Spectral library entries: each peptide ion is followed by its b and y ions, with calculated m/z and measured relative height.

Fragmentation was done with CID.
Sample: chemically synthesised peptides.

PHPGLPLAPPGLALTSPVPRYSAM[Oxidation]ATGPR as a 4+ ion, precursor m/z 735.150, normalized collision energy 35
[
x=235.119 y=1 <b(2)>;
x=392.229 y=2 <b(8)++>;
x=440.756 y=2 <b(9)++>;
x=473.578 y=1 <y(13)+++>;
x=502.277 y=4 <b(5)>;
x=517.793 y=2 <b(11)++>;
x=574.335 y=6 <b(12)++>;
x=599.330 y=1 <b(6)>;
x=609.853 y=19 <b(13)++>;
x=611.803 y=3 <y(11)++>;
x=654.347 y=2 <y(19)+++>;
x=657.051 y=2 <b(20)+++>;
x=661.338 y=2 <y(12)++>;
x=666.395 y=20 <b(14)++>;
x=686.698 y=2 <y(20)+++>;
x=709.864 y=38 <y(13)++>;
x=711.405 y=11 <b(21)+++>;
x=712.414 y=4 <b(7)>;
x=716.919 y=16 <b(15)++>;
x=719.350 y=100 <y(7)>;
x=742.728 y=1 <y(22)+++>;
x=753.380 y=21 <y(14)++>;
x=760.435 y=9 <b(16)++>;
x=783.451 y=34 <b(8)>;
x=803.904 y=35 <y(15)++>;
x=806.383 y=2 <y(8)>;
x=808.962 y=2 <b(17)++>;
x=812.774 y=7 <y(24)+++>;
x=858.496 y=2 <b(18)++>;
x=860.446 y=17 <y(16)++>;
x=880.504 y=2 <b(9)>;
x=895.965 y=16 <y(17)++>;
x=901.827 y=5 <y(27)+++>;
x=952.507 y=3 <y(18)++>;
x=969.446 y=1 <y(9)>;
x=981.017 y=4 <y(19)++>;
x=1029.544 y=20 <y(20)++>;
x=1078.070 y=9 <y(21)++>;
x=1218.699 y=1 <b(13)>;
x=1219.157 y=2 <b(24)++>
]

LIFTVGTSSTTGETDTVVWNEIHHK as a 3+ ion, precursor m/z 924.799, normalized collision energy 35
[
x=475.292 y=2 <b(4)>;
x=574.360 y=3 <b(5)>;
x=631.381 y=1 <b(6)>;
x=732.429 y=1 <b(7)>;
x=819.461 y=1 <b(8)>;
x=832.905 y=6 <y(14)++>;
x=883.429 y=5 <y(15)++>;
x=906.493 y=2 <b(9)>;
x=933.953 y=2 <y(16)++>;
x=963.480 y=1 <y(7)>;
x=977.469 y=24 <y(17)++>;
x=1020.985 y=20 <y(18)++>;
x=1062.548 y=2 <y(8)>;
x=1071.509 y=18 <y(19)++>;
x=1100.019 y=100 <y(20)++>;
x=1149.553 y=15 <y(21)++>;
x=1200.077 y=12 <y(22)++>;
x=1273.612 y=12 <y(23)++>
]

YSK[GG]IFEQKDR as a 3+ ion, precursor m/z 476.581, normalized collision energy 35
[
x=175.119 y=23 <y(1)>;
x=251.103 y=13 <b(2)>;
x=273.653 y=14 <y(4)++>;
x=290.146 y=11 <y(2)>;
x=303.666 y=2 <b(4)++>;
x=338.175 y=8 <y(5)++>;
x=377.200 y=9 <b(5)++>;
x=411.709 y=23 <y(6)++>;
x=418.241 y=12 <y(3)>;
x=441.721 y=22 <b(6)++>;
x=468.251 y=84 <y(7)++>;
x=493.241 y=7 <b(3)>;
x=546.299 y=11 <y(4)>;
x=569.798 y=6 <b(8)++>;
x=589.320 y=100 <y(8)++>;
x=606.325 y=16 <b(4)>;
x=627.312 y=10 <b(9)++>;
x=632.836 y=89 <y(9)++>;
x=675.342 y=15 <y(5)>;
x=753.393 y=4 <b(5)>;
x=822.410 y=4 <y(6)>;
x=882.436 y=6 <b(6)>;
x=935.495 y=1 <y(7)>
]

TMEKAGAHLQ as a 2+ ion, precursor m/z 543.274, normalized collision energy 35
[
x=233.095 y=42 <b(2)>;
x=260.160 y=36 <y(2)>;
x=345.168 y=3 <b(7)++>;
x=362.138 y=29 <b(3)>;
x=362.709 y=12 <y(7)++>;
x=397.219 y=27 <y(3)>;
x=413.697 y=66 <b(8)++>;
x=427.230 y=40 <y(8)++>;
x=468.257 y=12 <y(4)>;
x=470.239 y=67 <b(9)++>;
x=490.233 y=14 <b(4)>;
x=492.750 y=35 <y(9)++>;
x=525.278 y=89 <y(5)>;
x=561.270 y=21 <b(5)>;
x=596.315 y=100 <y(6)>;
x=618.292 y=7 <b(6)>;
x=689.329 y=25 <b(7)>;
x=724.410 y=64 <y(7)>;
x=826.388 y=73 <b(8)>;
x=853.453 y=93 <y(8)>;
x=939.472 y=63 <b(9)>
]

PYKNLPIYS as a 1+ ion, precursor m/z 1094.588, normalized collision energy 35
[
x=389.218 y=8 <b(3)>;
x=479.250 y=11 <y(4)>;
x=503.261 y=5 <b(4)>;
x=592.334 y=5 <y(5)>;
x=616.345 y=75 <b(5)>;
x=706.377 y=3 <y(6)>;
x=713.398 y=4 <b(6)>;
x=826.482 y=33 <b(7)>;
x=834.472 y=15 <y(7)>;
x=989.545 y=100 <b(8)>;
x=997.535 y=2 <y(8)>
]

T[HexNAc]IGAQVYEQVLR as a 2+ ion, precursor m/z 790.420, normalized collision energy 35
[
x=288.203 y=16 <y(2)>;
x=387.271 y=12 <y(3)>;
x=418.218 y=3 <b(2)>;
x=515.330 y=22 <y(4)>;
x=517.785 y=3 <y(8)++>;
x=546.277 y=1 <b(4)>;
x=553.304 y=7 <y(9)++>;
x=581.814 y=37 <y(10)++>;
x=638.356 y=2 <y(11)++>;
x=644.373 y=25 <y(5)>;
x=674.336 y=1 <b(5)>;
x=773.404 y=2 <b(6)>;
x=807.436 y=81 <y(6)>;
x=906.504 y=41 <y(7)>;
x=1034.563 y=40 <y(8)>;
x=1105.600 y=7 <y(9)>;
x=1162.621 y=100 <y(10)>;
x=1292.637 y=1 <b(10)>;
x=1405.721 y=2 <b(11)>
]

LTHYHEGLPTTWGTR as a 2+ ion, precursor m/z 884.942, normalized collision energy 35
[
x=333.188 y=5 <y(3)>;
x=352.198 y=10 <b(3)>;
x=515.261 y=12 <b(4)>;
x=519.267 y=5 <y(4)>;
x=620.315 y=5 <y(5)>;
x=625.812 y=3 <b(11)++>;
x=627.815 y=7 <y(11)++>;
x=652.320 y=13 <b(5)>;
x=709.347 y=10 <y(12)++>;
x=721.363 y=3 <y(6)>;
x=747.362 y=2 <b(13)++>;
x=777.876 y=72 <y(13)++>;
x=781.363 y=30 <b(6)>;
x=818.416 y=100 <y(7)>;
x=828.400 y=15 <y(14)++>;
x=838.384 y=10 <b(7)>;
x=931.500 y=9 <y(8)>;
x=951.468 y=54 <b(8)>;
x=988.521 y=67 <y(9)>;
x=1117.564 y=48 <y(10)>;
x=1149.569 y=1 <b(10)>;
x=1250.616 y=2 <b(11)>;
x=1254.623 y=77 <y(11)>;
x=1417.686 y=25 <y(12)>;
x=1436.696 y=4 <b(12)>;
x=1594.765 y=2 <b(14)>
]

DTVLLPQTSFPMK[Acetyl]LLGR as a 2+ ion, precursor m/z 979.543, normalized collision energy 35
[
x=316.150 y=2 <b(3)>;
x=429.234 y=10 <b(4)>;
x=458.309 y=2 <y(4)>;
x=542.318 y=17 <b(5)>;
x=628.414 y=1 <y(5)>;
x=708.887 y=26 <y(12)++>;
x=759.455 y=1 <y(6)>;
x=765.429 y=12 <y(13)++>;
x=821.971 y=5 <y(14)++>;
x=856.507 y=16 <y(7)>;
x=868.477 y=2 <b(8)>;
x=871.505 y=3 <y(15)++>;
x=922.029 y=1 <y(16)++>;
x=955.509 y=4 <b(9)>;
x=1003.576 y=9 <y(8)>;
x=1090.608 y=8 <y(9)>;
x=1102.578 y=5 <b(10)>;
x=1191.655 y=5 <y(10)>;
x=1319.714 y=1 <y(11)>;
x=1416.767 y=100 <y(12)>;
x=1500.777 y=2 <b(13)>;
x=1529.851 y=6 <y(13)>;
x=1613.861 y=1 <b(14)>;
x=1726.945 y=2 <b(15)>
]

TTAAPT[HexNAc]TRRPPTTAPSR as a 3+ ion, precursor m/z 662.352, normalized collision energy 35
[
x=203.103 y=1 <b(2)>;
x=274.140 y=3 <b(3)>;
x=345.177 y=2 <b(4)>;
x=359.204 y=2 <y(3)>;
x=365.198 y=1 <y(7)++>;
x=413.725 y=5 <y(8)++>;
x=430.241 y=1 <y(4)>;
x=491.775 y=9 <y(9)++>;
x=531.289 y=4 <y(5)>;
x=569.826 y=2 <y(10)++>;
x=580.307 y=39 <b(9)++>;
x=628.833 y=7 <b(10)++>;
x=632.336 y=3 <y(6)>;
x=677.360 y=2 <b(11)++>;
x=727.884 y=2 <b(12)++>;
x=729.389 y=2 <y(7)>;
x=746.357 y=8 <b(6)>;
x=772.413 y=1 <y(12)++>;
x=778.407 y=3 <b(13)++>;
x=813.926 y=20 <b(14)++>;
x=820.939 y=9 <y(13)++>;
x=826.442 y=39 <y(8)>;
x=856.458 y=3 <y(14)++>;
x=862.452 y=27 <b(15)++>;
x=891.977 y=100 <y(15)++>;
x=905.968 y=47 <b(16)++>;
x=942.500 y=2 <y(16)++>;
x=1003.505 y=1 <b(8)>;
x=1159.607 y=3 <b(9)>
]

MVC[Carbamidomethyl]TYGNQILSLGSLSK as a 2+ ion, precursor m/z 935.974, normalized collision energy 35
[
x=347.229 y=5 <y(3)>;
x=391.147 y=9 <b(3)>;
x=434.261 y=12 <y(4)>;
x=491.282 y=49 <y(5)>;
x=492.194 y=17 <b(4)>;
x=604.366 y=29 <y(6)>;
x=608.848 y=3 <y(12)++>;
x=655.258 y=10 <b(5)>;
x=690.380 y=4 <y(13)++>;
x=691.398 y=100 <y(7)>;
x=712.279 y=4 <b(6)>;
x=804.483 y=59 <y(8)>;
x=820.919 y=80 <y(15)++>;
x=826.322 y=3 <b(7)>;
x=870.453 y=4 <y(16)++>;
x=917.567 y=34 <y(9)>;
x=954.381 y=7 <b(8)>;
x=1045.625 y=16 <y(10)>;
x=1067.465 y=19 <b(9)>;
x=1159.668 y=20 <y(11)>;
x=1180.549 y=25 <b(10)>;
x=1216.690 y=99 <y(12)>;
x=1267.581 y=8 <b(11)>;
x=1379.753 y=28 <y(13)>;
x=1380.665 y=36 <b(12)>;
x=1437.687 y=6 <b(13)>;
x=1480.801 y=20 <y(14)>;
x=1524.719 y=3 <b(14)>;
x=1637.803 y=4 <b(15)>;
x=1640.831 y=5 <y(15)>;
x=1724.835 y=1 <b(16)>
]

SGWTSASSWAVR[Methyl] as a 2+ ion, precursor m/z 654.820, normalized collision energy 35
[
x=189.135 y=8 <y(1)>;
x=288.203 y=19 <y(2)>;
x=331.140 y=21 <b(3)>;
x=359.240 y=29 <y(3)>;
x=360.195 y=3 <y(6)++>;
x=395.714 y=2 <y(7)++>;
x=432.188 y=23 <b(4)>;
x=439.230 y=1 <y(8)++>;
x=489.754 y=3 <y(9)++>;
x=519.220 y=32 <b(5)>;
x=545.319 y=38 <y(4)>;
x=582.793 y=58 <y(10)++>;
x=590.257 y=32 <b(6)>;
x=611.304 y=8 <y(11)++>;
x=632.352 y=58 <y(5)>;
x=677.289 y=12 <b(7)>;
x=719.383 y=100 <y(6)>;
x=764.321 y=16 <b(8)>;
x=790.421 y=59 <y(7)>;
x=877.453 y=76 <y(8)>;
x=950.400 y=9 <b(9)>;
x=978.500 y=64 <y(9)>;
x=1021.437 y=14 <b(10)>;
x=1120.506 y=26 <b(11)>;
x=1164.580 y=2 <y(10)>
]

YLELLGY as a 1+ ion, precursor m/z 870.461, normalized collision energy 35
[
x=277.155 y=6 <b(2)>;
x=352.187 y=3 <y(3)>;
x=406.197 y=16 <b(3)>;
x=465.271 y=8 <y(4)>;
x=519.281 y=56 <b(4)>;
x=594.313 y=7 <y(5)>;
x=632.365 y=100 <b(5)>;
x=689.387 y=79 <b(6)>;
x=707.397 y=2 <y(6)>
]

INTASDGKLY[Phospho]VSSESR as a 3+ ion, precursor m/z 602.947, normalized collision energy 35
[
x=228.134 y=10 <b(2)>;
x=262.151 y=6 <y(2)>;
x=283.132 y=1 <y(5)++>;
x=329.182 y=4 <b(3)>;
x=391.194 y=3 <y(3)>;
x=400.219 y=2 <b(4)>;
x=450.743 y=1 <b(9)++>;
x=454.181 y=3 <y(7)++>;
x=478.226 y=8 <y(4)>;
x=510.724 y=6 <y(8)++>;
x=565.258 y=22 <y(5)>;
x=572.258 y=8 <b(10)++>;
x=574.771 y=4 <y(9)++>;
x=621.792 y=6 <b(11)++>;
x=660.795 y=6 <y(11)++>;
x=664.326 y=12 <y(6)>;
x=665.308 y=4 <b(12)++>;
x=704.311 y=35 <y(12)++>;
x=739.830 y=32 <y(13)++>;
x=773.345 y=1 <b(14)++>;
x=787.394 y=2 <b(8)>;
x=790.354 y=100 <y(14)++>;
x=847.375 y=20 <y(15)++>;
x=900.479 y=1 <b(9)>;
x=907.356 y=5 <y(7)>;
x=1020.440 y=1 <y(8)>
]